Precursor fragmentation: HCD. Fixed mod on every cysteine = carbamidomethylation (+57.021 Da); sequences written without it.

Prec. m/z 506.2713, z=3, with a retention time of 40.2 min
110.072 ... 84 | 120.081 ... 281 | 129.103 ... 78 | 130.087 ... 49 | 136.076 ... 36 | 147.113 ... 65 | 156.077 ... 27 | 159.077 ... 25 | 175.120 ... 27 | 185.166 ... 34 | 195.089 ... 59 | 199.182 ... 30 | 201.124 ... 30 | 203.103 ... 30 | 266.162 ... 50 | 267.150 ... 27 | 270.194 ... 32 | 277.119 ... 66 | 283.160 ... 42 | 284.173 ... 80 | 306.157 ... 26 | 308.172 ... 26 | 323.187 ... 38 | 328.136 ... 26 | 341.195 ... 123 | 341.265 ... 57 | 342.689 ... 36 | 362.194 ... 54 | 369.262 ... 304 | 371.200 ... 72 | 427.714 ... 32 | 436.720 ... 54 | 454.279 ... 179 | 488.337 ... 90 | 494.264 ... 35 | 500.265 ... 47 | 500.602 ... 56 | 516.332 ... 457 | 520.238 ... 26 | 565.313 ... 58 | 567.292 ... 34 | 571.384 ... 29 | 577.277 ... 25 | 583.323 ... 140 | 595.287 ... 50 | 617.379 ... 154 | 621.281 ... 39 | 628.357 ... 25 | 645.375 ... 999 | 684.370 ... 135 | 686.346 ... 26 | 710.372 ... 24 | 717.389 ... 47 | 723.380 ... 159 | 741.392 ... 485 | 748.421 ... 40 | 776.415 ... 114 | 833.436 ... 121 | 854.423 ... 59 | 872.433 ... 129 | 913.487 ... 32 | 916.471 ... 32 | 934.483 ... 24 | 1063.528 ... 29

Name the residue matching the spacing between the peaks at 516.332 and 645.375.
Between the peaks lies a gap of 129.043, matching glutamate (E), for which the residue mass is 129.043.

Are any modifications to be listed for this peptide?
No modification to report.

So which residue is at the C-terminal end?
K, lysine.

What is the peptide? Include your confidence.
RLVFEMGTELGHK - 99%

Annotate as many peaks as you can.
ion	m/z
immonium H	110.07
immonium F	120.08
y1-H2O	129.10
y1-NH3	130.09
y1	147.11
internal GT	159.08
internal GH	195.09
y2-H2O	266.16
b2	270.19
internal FE	277.12
y5-H2O++	283.16
y2	284.17
internal LGH	308.17
b5++	323.19
y3	341.20
a3	341.27
y6++	342.69
y7-H2O++	362.19
b3	369.26
y7++	371.20
y8-H2O++	427.71
y8++	436.72
y4	454.28
a4	488.34
parent-H2O+++	500.27
parent-H2O+++ 13C	500.60
b4	516.33
y5-H2O	565.31
y5	583.32
a5	617.38
b5	645.38
y6	684.37
y7-H2O	723.38
y7	741.39
a6	748.42
b6	776.42
b7	833.44
y8-H2O	854.42
y8	872.43
b8-H2O	916.47
b8	934.48
b9	1063.53